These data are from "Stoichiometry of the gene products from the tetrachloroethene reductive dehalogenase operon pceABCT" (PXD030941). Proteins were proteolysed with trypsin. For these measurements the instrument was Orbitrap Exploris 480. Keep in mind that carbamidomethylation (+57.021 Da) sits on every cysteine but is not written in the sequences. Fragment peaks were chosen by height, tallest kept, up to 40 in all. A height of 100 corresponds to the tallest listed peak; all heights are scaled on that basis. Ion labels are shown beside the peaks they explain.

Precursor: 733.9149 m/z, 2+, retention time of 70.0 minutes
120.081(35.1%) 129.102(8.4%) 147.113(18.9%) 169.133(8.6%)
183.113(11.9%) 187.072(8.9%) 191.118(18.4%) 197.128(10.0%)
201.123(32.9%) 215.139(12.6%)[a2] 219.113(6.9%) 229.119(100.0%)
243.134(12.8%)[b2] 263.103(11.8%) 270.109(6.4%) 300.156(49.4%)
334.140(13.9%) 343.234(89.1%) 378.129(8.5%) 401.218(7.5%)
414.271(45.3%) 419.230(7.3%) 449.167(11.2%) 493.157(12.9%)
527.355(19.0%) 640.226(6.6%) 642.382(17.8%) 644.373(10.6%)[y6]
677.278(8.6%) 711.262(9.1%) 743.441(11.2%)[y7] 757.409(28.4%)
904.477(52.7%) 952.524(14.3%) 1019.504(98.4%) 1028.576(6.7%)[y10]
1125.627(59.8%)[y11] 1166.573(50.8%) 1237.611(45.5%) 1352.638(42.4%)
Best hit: ELVPGDIVLIDAGR
Confidence: moderate, 70%
Alternatives: something unlisted (very low, 30%)
Measured neutral mass: 1465.815 Da